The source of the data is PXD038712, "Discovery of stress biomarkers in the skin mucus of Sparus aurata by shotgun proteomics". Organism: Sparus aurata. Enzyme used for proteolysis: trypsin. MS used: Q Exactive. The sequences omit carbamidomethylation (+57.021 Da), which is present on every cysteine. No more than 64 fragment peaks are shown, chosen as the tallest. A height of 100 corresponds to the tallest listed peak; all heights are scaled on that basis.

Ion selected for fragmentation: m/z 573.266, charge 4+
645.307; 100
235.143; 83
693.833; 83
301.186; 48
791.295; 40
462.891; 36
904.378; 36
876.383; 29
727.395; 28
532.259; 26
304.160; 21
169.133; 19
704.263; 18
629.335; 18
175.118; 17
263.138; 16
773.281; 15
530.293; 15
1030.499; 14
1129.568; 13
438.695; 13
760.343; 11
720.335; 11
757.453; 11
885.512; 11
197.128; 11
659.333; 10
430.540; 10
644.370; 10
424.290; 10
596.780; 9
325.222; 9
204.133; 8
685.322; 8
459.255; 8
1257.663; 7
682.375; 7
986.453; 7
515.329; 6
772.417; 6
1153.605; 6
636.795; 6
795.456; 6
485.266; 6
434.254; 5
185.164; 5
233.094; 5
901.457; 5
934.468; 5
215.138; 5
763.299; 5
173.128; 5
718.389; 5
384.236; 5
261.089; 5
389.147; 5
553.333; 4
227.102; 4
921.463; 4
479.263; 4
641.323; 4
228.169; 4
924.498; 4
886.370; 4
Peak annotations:
  175.12 y1 +R
  304.16 y2 +E
  760.34 y6
  532.26 y8^2+ +FR
  596.78 y9^2+ +E
  645.31 y10^2+ +P
  430.54 y10^3+
  693.83 y11^2+ +P
  462.89 y11^3+
  720.34 y18^3+
  704.26 b6
  791.30 b7 +S
  904.38 b8 +L
  636.80 y10-NH3^2+
  685.32 y11-NH3^2+
  773.28 b7-H2O
  886.37 b8-H2O
  763.30 a7
  876.38 a8
  227.10 int PE
Best match: MGERDDSLPPEFRPTEEER, probability 99%
Modifications: none
Formula: C95H148N28O36S
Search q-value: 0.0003
Protein match: Calpastatin (cast, A0A671UB59)
Species: Sparus aurata
Measured neutral mass: 2289.035 Da
Probable second peptide in the scan: YVPVKVEELEAGTPGK, 3+, precursor 572.65. Ions: y2 204.13, b2 263.14, y3 301.19, b4 459.26, y6 530.29, y7 659.33, y8 772.42, y9 901.46, y10 1030.50, y11 1129.57, b11 1257.66